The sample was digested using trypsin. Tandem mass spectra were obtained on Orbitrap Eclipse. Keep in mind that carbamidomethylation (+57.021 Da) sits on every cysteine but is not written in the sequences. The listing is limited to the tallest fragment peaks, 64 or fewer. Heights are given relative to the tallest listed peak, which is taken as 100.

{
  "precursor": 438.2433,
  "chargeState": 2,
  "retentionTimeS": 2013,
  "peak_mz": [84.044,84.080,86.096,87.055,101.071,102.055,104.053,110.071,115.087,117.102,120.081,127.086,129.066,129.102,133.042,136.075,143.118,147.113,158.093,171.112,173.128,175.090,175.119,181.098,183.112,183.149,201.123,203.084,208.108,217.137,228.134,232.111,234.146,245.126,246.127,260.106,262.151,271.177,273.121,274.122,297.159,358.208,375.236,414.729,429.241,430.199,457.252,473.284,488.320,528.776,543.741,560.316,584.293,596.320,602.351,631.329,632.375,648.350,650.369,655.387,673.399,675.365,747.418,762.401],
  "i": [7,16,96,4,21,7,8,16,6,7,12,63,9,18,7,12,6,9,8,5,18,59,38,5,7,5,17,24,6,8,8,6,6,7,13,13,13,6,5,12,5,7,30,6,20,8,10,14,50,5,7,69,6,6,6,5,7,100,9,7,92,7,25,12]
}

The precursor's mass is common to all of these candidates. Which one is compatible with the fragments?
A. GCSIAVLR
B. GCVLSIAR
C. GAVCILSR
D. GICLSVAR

Selected: C, GAVCILSR. b and y ions matched: 1 for A, 1 for B, 8 for C and 2 for D.

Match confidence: 99%
Interpreted peaks: 175.119 [y1 +R], 262.151 [y2 +S], 375.236 [y3 +L], 488.320 [y4 +I], 648.350 [y5 +C], 747.418 [y6 +V], 129.066 [b2 +GA], 228.134 [b3 +V], 158.093 [y1-NH3], 245.126 [y2-NH3], 358.208 [y3-NH3], 631.329 [y5-NH3], 596.320 [b6-H2O], 101.071 [a2], 429.241 [p-H2O 2+], 86.096 [L/I immonium], 133.042 [C(cam) immonium]